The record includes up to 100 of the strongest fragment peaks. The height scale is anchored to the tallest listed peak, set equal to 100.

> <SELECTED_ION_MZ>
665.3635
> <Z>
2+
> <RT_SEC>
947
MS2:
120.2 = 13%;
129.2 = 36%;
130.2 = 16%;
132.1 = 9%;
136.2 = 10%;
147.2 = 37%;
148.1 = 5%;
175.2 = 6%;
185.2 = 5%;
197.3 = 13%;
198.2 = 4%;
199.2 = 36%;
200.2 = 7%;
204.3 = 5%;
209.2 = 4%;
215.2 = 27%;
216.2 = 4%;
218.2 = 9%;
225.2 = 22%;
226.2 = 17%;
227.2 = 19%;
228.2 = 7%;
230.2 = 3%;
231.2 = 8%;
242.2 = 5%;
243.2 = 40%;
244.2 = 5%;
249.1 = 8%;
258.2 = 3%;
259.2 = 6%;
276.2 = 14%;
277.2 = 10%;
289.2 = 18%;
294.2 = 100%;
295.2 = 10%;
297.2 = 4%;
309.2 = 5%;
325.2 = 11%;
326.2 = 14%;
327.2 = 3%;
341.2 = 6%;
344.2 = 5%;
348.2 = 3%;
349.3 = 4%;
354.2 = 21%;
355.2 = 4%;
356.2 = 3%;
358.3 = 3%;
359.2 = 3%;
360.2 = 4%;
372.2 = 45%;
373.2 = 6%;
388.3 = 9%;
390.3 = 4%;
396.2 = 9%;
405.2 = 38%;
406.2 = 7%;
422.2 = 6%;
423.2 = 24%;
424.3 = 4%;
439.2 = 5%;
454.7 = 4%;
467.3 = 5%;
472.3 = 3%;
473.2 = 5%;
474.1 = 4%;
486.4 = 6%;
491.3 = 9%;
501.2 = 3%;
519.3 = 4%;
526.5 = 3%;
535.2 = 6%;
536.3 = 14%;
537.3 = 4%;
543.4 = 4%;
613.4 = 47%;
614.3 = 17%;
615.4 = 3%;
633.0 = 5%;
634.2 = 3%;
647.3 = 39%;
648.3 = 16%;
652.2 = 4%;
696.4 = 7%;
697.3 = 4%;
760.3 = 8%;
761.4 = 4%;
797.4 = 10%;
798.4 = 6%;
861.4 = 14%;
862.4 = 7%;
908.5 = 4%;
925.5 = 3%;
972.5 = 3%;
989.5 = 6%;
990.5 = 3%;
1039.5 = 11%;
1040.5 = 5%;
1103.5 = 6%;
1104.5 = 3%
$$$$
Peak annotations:
mz,ion
147.2,y1 +K
218.2,y2 +A
289.2,y3 +A
388.3,y4 +V
613.4,y6 +PQ
861.4,y8 +TM[+15.9949]
989.5,y9 +Q
227.2,b2 +IL
341.2,b3 +N
129.2,y1-H2O
972.5,y9-NH3
209.2,b2-H2O
797.4,b7-NH3
925.5,b8-NH3
199.2,a2
614.3,y6 isotope
798.4,b7-NH3 isotope
862.4,y8 isotope
990.5,y9 isotope
Assignment: ILNQTM[+15.9949]PQVAAK
P(correct): 0.99
Also possible: nothing close
Mods: oxidation on M6 | Chemical formula: C57H100N16O18S | Calculated mass: 1328.7122 Da | Share of listed intensity explained: 26% | Bonds covered: 8 of 11 | Measured neutral mass: 1328.712 Da

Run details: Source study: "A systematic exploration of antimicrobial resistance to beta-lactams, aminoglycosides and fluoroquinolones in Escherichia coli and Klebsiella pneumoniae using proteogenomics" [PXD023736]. The sample analysed here came from Escherichia coli. Sample conditions: material: cell pellet; medium: Mueller-Hinton II broth; time: overnight culture. The peptides result from digestion with trypsin. Acquisition: HCD on Orbitrap Fusion Lumos. Fragments were measured at unit resolution, so match them within 0.5 m/z.